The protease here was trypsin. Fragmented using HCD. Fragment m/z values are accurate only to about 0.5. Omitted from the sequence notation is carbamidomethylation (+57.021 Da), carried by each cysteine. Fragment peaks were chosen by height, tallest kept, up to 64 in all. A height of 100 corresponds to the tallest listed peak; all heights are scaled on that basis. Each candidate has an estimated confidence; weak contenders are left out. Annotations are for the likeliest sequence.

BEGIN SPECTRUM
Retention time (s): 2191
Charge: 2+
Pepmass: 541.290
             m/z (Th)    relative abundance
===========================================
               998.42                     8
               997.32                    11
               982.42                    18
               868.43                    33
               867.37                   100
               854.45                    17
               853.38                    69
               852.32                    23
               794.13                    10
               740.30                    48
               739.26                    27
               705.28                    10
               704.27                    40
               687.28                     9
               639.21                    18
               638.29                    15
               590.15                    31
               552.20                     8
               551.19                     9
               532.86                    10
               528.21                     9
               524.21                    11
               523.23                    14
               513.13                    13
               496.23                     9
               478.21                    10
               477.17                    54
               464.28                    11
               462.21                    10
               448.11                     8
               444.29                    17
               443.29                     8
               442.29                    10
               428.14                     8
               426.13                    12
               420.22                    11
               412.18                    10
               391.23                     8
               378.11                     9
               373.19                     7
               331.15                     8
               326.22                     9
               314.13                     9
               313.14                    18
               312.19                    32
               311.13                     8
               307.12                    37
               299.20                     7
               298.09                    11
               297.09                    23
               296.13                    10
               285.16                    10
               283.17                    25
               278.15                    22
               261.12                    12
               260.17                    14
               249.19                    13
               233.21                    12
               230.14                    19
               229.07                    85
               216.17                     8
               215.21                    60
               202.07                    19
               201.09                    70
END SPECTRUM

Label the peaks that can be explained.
{"215.21": "b2", "307.12": "y2", "378.11": "b3", "420.22": "y3", "477.17": "y4", "478.21": "y4 isotope", "590.15": "y5", "687.28": "y6-NH3", "704.27": "y6", "705.28": "y6 isotope", "867.37": "y7", "868.43": "y7 isotope"}

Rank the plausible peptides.
TLYNIGLCK (prob. 0.99)